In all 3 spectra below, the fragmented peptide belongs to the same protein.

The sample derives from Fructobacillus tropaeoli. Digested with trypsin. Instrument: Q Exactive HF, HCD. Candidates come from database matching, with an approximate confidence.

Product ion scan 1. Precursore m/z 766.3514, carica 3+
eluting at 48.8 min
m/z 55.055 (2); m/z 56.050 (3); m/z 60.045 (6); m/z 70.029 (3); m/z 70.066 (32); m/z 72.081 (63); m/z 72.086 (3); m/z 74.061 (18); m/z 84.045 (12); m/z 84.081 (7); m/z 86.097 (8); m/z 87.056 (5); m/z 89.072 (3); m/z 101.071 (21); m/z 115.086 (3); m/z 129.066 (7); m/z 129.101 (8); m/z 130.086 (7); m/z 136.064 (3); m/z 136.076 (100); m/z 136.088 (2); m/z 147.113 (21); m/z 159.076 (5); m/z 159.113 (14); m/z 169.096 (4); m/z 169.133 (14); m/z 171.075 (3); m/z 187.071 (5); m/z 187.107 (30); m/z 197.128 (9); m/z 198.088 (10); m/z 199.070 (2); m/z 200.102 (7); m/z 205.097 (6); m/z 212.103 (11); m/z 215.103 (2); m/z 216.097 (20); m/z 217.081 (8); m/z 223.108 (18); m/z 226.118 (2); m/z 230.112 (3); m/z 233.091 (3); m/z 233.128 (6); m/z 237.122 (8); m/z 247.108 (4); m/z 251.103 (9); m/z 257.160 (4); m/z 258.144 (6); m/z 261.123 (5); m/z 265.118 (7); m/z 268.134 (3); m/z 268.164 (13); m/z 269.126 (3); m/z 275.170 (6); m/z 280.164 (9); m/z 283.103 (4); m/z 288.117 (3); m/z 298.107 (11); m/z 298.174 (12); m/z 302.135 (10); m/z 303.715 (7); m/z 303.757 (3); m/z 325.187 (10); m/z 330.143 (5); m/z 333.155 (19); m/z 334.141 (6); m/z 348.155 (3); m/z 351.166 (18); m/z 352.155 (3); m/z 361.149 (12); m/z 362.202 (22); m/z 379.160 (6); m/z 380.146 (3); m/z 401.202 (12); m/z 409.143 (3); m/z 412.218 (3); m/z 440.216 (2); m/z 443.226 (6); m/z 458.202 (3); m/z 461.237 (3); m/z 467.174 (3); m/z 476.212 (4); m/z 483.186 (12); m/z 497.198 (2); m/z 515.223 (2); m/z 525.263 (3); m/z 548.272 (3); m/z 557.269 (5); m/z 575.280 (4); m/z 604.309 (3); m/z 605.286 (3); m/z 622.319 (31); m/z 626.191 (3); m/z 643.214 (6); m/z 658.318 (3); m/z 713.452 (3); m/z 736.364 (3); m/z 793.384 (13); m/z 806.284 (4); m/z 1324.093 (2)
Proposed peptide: AGSYPVTYSYTDAQGNPYSQK (confidence 99%)
Ions assigned:
147.113,y1
74.061,y1++
275.170,y2
362.202,y3
525.263,y4
622.319,y5
736.364,y6
793.384,y7
129.066,b2
216.097,b3
379.160,b4
476.212,b5
575.280,b6
129.101,y1-H2O
130.086,y1-NH3
257.160,y2-H2O
258.144,y2-NH3
604.309,y5-H2O
605.286,y5-NH3
198.088,b3-H2O
361.149,b4-H2O
458.202,b5-H2O
557.269,b6-H2O
658.318,b7-H2O
101.071,a2
351.166,a4
159.076,int. DA-CO
169.133,int. PV-CO
187.071,int. DA
197.128,int. PV
199.070,int. TD-H2O
200.102,int. AQ
212.103,int. NP
217.081,int. TD
223.108,int. SY-CO
233.091,int. SY-H2O
233.128,int. YP-CO
237.122,int. TY-CO
247.108,int. TY-H2O
251.103,int. SY
261.123,int. YP
265.118,int. TY
269.126,int. GNP
280.164,int. PVT-H2O
288.117,int. TDA
298.174,int. PVT
330.143,int. SYP-H2O
348.155,int. SYP
380.146,int. YTD
461.237,int. YPVT
467.174,int. SYTD
548.272,int. PVTYS
60.045,immonium S
70.066,immonium P
72.081,immonium V
84.045,immonium Q-NH3
84.081,immonium K-NH3
87.056,immonium N
136.076,immonium Y

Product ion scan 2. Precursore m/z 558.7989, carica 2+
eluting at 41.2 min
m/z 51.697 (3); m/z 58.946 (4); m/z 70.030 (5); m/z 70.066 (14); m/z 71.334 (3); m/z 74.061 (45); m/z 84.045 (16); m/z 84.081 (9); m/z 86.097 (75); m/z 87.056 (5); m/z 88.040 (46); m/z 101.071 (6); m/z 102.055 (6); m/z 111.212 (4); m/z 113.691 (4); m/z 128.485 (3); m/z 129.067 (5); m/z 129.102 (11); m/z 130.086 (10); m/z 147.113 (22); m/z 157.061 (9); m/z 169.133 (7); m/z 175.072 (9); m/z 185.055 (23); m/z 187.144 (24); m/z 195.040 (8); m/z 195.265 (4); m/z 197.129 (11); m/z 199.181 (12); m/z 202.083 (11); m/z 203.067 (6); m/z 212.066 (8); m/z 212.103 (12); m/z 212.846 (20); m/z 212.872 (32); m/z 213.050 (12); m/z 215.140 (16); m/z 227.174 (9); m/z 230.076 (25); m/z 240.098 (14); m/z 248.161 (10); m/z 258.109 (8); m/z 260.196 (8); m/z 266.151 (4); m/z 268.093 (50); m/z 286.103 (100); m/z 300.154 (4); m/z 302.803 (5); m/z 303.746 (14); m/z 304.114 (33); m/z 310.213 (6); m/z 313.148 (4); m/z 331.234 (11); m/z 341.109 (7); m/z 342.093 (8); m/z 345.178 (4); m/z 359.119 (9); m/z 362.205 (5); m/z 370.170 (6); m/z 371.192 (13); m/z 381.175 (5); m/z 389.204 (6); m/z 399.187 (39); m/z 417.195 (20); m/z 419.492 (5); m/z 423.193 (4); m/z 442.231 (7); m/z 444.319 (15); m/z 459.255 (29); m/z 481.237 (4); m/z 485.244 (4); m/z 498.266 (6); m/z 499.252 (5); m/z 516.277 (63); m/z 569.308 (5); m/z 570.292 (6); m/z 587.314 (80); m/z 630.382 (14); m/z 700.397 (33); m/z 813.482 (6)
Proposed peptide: DSTLIAGPNTK (confidence 99%)
Ions assigned:
147.113,y1
248.161,y2
362.205,y3
459.255,y4
516.277,y5
587.314,y6
700.397,y7
813.482,y8
203.067,b2
304.114,b3
417.195,b4
129.102,y1-H2O
130.086,y1-NH3
345.178,y3-NH3
442.231,y4-NH3
498.266,y5-H2O
499.252,y5-NH3
569.308,y6-H2O
570.292,y6-NH3
185.055,b2-H2O
286.103,b3-H2O
399.187,b4-H2O
88.040,a1
175.072,a2
389.204,a4
101.071,int. AG-CO
129.067,int. AG
187.144,int. TL-CO
197.129,int. TL-H2O
199.181,int. LI-CO
212.103,int. PN
215.140,int. TL
227.174,int. LI
313.148,int. PNT
370.170,int. GPNT
70.066,immonium P
74.061,immonium T
84.081,immonium K-NH3
86.097,immonium L/I
87.056,immonium N

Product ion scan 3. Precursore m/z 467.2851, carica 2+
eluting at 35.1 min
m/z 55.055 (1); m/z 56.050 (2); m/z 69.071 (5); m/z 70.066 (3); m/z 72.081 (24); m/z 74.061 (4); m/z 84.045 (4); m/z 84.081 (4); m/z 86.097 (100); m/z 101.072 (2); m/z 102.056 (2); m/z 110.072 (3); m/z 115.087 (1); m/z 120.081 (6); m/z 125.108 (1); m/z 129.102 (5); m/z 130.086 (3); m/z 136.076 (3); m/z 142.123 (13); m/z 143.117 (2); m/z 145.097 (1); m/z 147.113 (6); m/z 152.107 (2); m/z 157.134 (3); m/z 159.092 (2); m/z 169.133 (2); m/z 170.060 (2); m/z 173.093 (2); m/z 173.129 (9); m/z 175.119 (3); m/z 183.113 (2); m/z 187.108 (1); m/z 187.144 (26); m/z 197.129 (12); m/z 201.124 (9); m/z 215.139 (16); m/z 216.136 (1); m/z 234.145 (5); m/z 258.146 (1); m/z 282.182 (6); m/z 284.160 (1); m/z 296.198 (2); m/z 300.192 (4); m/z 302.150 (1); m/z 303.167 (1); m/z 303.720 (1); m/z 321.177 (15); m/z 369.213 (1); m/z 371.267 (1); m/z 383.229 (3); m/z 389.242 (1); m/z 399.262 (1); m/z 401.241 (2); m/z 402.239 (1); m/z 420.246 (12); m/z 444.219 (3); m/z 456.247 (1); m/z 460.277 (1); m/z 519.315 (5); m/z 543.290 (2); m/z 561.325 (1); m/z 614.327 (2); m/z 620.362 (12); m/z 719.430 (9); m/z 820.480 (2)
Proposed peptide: ITVTVVSSK (confidence 99%)
Ions assigned:
147.113,y1
234.145,y2
321.177,y3
420.246,y4
519.315,y5
620.362,y6
719.430,y7
820.480,y8
215.139,b2
129.102,y1-H2O
130.086,y1-NH3
216.136,y2-H2O
303.167,y3-H2O
402.239,y4-H2O
197.129,b2-H2O
296.198,b3-H2O
187.144,a2
173.129,int. TV-CO
183.113,int. TV-H2O
187.108,int. VS
201.124,int. TV
282.182,int. VTV-H2O
300.192,int. VTV
399.262,int. VTVV
401.241,int. TVTV
72.081,immonium V
74.061,immonium T
84.081,immonium K-NH3
86.097,immonium L/I

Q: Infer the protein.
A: Contains 28 RHS repeats (RhsA) (R53137_KAKDMLNK_00832, A0ABM9MUM6).